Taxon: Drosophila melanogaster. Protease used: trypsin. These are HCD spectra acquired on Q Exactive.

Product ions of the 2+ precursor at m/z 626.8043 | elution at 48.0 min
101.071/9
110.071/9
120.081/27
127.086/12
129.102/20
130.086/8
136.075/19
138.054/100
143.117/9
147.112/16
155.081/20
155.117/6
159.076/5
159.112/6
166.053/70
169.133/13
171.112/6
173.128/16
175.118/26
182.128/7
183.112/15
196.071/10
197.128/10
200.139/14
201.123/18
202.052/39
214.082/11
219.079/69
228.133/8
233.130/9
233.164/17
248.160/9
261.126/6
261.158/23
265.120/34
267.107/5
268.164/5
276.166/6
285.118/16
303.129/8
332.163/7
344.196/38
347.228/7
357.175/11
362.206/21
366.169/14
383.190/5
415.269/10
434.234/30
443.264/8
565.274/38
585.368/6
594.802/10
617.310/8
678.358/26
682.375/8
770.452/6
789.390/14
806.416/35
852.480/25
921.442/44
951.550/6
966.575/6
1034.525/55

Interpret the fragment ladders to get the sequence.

The 2+ precursor ion, m/z 626.8043, has neutral mass 1251.594 Da.

Here is the y series, read from the C-terminus and starting from water plus a proton (19.018):
y1 175.118: +156.100 = R
y2 276.166: +101.048 = T
y4 434.234: +158.068 = a gap, perhaps A + S, or G + T
y5 565.274: +131.040 = M
y6 678.358: +113.084 = L/I
y7 806.416: +128.058 = Q
y8 921.442: +115.026 = D
y9 1034.525: +113.083 = L/I
Going from the last y ion to the whole peptide (MH+): 218.08 = a gap, perhaps A + M(+15.99), or M + S

b series (read from the N-terminus; start 1.007, a proton):
b2 219.079: +218.072 = a gap, perhaps A + M(+15.99), or M + S
b3 332.163: +113.084 = L/I

These steps get as far as <gap 218.072>LDQLM<gap 158.068>TR, leaving the gaps open. I and L are not distinguished.

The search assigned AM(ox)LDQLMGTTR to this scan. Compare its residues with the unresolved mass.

AM(ox) accounts for the 218.072 gap (calc. 218.073).
GT accounts for the 158.068 gap (calc. 158.069).
The whole peptide comes to 1251.595 Da, against 1251.594 measured.

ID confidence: near certain, 99%
Peak assignments:
y1 175.118
y2 276.166
y4 434.234
y5 565.274
y6 678.358
y7 806.416
y8 921.442
y9 1034.525
b2 219.079
b3 332.163
y7-NH3 789.390
b2-CH4SO 155.081
b3-CH4SO 268.164
b4-CH4SO 383.190
prec-CH4SO++ 594.802
int(LDQ) 357.175
imm(Q) 101.071